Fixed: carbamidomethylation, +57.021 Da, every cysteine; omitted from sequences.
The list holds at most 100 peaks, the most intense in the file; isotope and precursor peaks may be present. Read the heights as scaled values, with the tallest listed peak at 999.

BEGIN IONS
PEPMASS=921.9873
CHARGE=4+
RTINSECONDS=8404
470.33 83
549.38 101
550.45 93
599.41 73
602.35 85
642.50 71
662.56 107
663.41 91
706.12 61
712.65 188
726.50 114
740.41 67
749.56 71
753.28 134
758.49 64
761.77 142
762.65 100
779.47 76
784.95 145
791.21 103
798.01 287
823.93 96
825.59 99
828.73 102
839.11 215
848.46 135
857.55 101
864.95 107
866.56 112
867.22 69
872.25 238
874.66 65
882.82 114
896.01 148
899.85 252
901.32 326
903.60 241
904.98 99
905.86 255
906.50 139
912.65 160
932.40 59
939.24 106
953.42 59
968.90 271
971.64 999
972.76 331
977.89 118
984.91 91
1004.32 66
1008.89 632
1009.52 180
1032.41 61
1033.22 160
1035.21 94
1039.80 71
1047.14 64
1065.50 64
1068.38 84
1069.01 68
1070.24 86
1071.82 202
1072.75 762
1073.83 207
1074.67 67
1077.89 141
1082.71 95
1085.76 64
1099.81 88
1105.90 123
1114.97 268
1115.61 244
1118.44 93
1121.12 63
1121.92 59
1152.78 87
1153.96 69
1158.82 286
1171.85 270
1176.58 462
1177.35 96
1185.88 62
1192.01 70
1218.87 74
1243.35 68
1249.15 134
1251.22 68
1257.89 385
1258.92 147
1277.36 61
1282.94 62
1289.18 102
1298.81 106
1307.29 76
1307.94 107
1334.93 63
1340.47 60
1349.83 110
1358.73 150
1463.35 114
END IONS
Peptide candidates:
1) IVLPEGEDERVLTAATQLQATDYVTPIVLGDETK, probability 90%
Modified residues: none | Calculated mass: 3683.9146 Da | Mass error: +1.5 ppm | Bond coverage: 11 of 33 | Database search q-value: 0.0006 | Taxon: Staphylococcus aureus | Measured neutral mass: 3683.920 Da
Ion assignments: 549.38 (y5); 662.56 (y6 +L); 874.66 (y8 +IV); 971.64 (y9 +P); 1072.75 (y10 +T); 1171.85 (y11 +V); 1334.93 (y12 +Y); 932.40 (y17^2); 726.50 (b13^2); 968.90 (b18^2); 1068.38 (b20^2 +QA); 1176.58 (b22^2 +TD); 1257.89 (b23^2 +Y); 1307.29 (b24^2 +V); 857.55 (y8-17); 972.76 (y9 13C); 1073.83 (y10 13C)

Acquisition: The analysed material came from Staphylococcus aureus subsp. aureus str. Newman. Recorded for this sample: strain: Newman; material: cells; medium: chemically defined medium without methionine; treatment: methionine addition after methionine deprivation; dose: 10 mM methionine; time: 240 min after methionine addition; method: Orbitrap Elite, label-free. Proteins were proteolysed with trypsin. The data were collected using CID fragmentation. Fragment m/z values are accurate only to about 0.5.